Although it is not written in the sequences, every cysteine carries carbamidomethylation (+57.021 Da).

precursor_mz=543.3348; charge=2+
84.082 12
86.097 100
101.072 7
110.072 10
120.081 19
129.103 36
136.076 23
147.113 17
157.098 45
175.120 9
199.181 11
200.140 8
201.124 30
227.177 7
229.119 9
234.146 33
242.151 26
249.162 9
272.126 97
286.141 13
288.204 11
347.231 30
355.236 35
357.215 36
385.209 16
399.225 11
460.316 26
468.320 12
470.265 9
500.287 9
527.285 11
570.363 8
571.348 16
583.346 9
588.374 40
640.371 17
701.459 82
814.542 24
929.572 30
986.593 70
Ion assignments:
| m/z | ion |
|---|---|
| 147.113 | y1 +K |
| 234.146 | y2 +S |
| 347.231 | y3 +I |
| 460.316 | y4 +I |
| 588.374 | y5 +Q |
| 701.459 | y6 +I |
| 814.542 | y7 +I |
| 929.572 | y8 +D |
| 986.593 | y9 +G |
| 157.098 | b2 +VG |
| 272.126 | b3 +D |
| 385.209 | b4 +I |
| 570.363 | y5-H2O |
| 571.348 | y5-NH3 |
| 129.103 | a2 |
| 357.215 | a4 |
| 199.181 | internal II-CO |
| 201.124 | internal IS |
| 227.177 | internal II |
| 229.119 | internal DI |
| 242.151 | internal IQ |
| 286.141 | internal GDI |
| 355.236 | internal IIQ |
| 399.225 | internal GDII |
| 468.320 | internal IIQI |
| 470.265 | internal DIIQ |
| 84.082 | imm(K-NH3) |
| 86.097 | imm(L/I) |
| 101.072 | imm(Q) |
ID: VGDIIQIISK - 0.99
Molecular formula: C49H88N12O15
Monoisotopic mass: 1084.6492 Da
Precursor error: +5.4 ppm
Cleavages seen: 9 of 9
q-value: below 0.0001
Protein match: Peripheral plasma membrane protein CASK (CASK, O14936)
Protein positions: 642-651
Protein's organism: Homo sapiens
Observed mass: 1084.655 Da
Stretches of unproven order: none

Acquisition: Species of origin: Homo sapiens. Conditions of this sample: strain: HEK293T; material: cells; genotype: overexpression of Flag-tagged human RIPK1; treatment: anti-Flag pull-down of Flag-RIPK1; extract: anti-Flag immunoprecipitate, in-gel tryptic digest. Peptides were generated by digestion with trypsin. MS/MS on Orbitrap Fusion, fragmentation by HCD.